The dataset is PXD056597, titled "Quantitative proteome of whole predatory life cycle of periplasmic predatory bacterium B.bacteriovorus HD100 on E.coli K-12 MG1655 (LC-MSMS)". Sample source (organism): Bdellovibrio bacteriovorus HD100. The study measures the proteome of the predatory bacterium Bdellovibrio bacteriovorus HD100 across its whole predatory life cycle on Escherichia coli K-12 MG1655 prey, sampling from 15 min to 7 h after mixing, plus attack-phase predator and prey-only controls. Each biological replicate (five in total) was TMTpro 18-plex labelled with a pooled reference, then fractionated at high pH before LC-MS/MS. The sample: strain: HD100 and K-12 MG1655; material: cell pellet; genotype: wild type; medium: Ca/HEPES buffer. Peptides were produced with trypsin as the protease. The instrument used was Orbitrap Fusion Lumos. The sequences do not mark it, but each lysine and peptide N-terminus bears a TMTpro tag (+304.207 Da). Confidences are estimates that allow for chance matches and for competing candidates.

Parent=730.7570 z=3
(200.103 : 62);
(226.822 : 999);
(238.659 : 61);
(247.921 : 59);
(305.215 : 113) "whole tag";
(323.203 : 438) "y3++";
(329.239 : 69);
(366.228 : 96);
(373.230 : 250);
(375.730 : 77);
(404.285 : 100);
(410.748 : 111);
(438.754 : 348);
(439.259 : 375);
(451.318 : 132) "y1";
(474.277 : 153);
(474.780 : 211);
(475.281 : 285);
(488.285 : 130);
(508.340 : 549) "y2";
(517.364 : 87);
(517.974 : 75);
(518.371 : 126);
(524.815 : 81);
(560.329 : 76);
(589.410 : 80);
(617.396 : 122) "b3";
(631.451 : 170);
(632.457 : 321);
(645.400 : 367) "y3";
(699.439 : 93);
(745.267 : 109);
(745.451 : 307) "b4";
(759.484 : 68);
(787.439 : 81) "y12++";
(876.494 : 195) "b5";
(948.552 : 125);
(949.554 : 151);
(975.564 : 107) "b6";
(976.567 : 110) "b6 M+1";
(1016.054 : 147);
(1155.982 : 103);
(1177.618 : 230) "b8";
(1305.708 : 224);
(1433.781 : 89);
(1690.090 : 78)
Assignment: IQAQMVSDIAAIHGK
Confidence: very high
Competing matches: none close
Elemental formula: C84[13C]14H166N22[15N]4O27S
Bonds covered: 8 of 14
Protein match: Uncharacterized protein (Bd2649, Q6MJW7)
Species: Bdellovibrio bacteriovorus
Measured neutral mass: 2189.249 Da
Residues whose order the peaks leave open: I1-A3, S7-D8, I9-I12